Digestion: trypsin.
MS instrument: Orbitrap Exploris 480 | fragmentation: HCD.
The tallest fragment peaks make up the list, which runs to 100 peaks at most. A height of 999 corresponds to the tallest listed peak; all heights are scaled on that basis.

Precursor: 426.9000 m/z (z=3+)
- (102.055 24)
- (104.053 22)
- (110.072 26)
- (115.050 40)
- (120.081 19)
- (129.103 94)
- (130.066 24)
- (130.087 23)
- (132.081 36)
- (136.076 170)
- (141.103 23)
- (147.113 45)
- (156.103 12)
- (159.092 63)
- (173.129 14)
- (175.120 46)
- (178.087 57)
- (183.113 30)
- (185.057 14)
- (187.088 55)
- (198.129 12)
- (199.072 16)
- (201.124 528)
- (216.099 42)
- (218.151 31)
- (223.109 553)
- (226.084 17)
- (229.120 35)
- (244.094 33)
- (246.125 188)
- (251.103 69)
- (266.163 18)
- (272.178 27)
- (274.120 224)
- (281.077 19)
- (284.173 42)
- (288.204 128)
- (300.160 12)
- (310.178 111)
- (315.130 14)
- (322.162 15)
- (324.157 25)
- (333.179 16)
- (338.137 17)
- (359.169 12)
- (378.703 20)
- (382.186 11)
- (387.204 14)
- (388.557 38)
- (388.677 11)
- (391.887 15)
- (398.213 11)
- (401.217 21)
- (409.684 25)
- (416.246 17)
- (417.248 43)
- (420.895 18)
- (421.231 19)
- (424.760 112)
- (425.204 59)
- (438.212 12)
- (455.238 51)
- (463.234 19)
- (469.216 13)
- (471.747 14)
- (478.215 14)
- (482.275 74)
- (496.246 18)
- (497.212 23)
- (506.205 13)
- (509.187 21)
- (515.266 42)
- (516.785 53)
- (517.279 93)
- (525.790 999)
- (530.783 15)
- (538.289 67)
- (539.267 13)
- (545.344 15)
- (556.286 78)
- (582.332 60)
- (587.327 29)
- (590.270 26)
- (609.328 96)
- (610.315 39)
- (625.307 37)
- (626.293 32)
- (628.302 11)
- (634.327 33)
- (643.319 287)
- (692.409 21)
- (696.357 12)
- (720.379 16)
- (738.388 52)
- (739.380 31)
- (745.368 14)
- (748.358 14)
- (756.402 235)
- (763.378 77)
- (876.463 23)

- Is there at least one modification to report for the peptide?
  Nope.

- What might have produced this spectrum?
  #1 DLSDRFKEIR - 0.99

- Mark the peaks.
  102.06,imm. E
120.08,imm. F
175.12,y1
201.12,a2
229.12,b2
288.20,y2
359.17,b6-NH3++
388.56,y9+++
416.25,y6-NH3++
417.25,y3
420.90,prec-H2O+++
421.23,prec-H2O+++ isotope
424.76,y6++
482.28,y7++
496.25,b8++
516.79,y8-H2O++
517.28,y8-NH3++
525.79,y8++
545.34,y4
582.33,y9++
692.41,y5
Probably mixed in: SYSWLSTGNHK (3+, m/z 427.21): y1 147.11, b2 251.10, y2 284.17, b3 338.14, y4 455.24, y5 556.29, y6 643.32, y7 756.40